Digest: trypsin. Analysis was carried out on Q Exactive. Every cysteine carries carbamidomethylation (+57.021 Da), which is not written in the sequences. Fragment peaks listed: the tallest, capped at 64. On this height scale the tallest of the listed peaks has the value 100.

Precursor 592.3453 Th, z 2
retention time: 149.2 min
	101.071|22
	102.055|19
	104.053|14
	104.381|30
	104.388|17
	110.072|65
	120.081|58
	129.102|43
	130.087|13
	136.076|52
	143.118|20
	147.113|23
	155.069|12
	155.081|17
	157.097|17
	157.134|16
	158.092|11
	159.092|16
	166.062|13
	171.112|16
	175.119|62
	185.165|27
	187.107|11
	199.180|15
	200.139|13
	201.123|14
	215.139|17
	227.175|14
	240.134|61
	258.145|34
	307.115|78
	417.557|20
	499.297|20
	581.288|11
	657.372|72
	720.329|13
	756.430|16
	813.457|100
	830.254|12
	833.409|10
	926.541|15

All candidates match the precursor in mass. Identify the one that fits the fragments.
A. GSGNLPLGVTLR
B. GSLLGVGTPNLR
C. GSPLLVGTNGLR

It's B: GSLLGVGTPNLR. b and y ions matched: 1 for A, 7 for B and 1 for C.

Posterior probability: 0.99
Explained peaks: y1 = 175.12, y4 = 499.30, y6 = 657.37, y7 = 756.43, y8 = 813.46, y9 = 926.54, b3 = 258.15, y1-NH3 = 158.09, b3-H2O = 240.13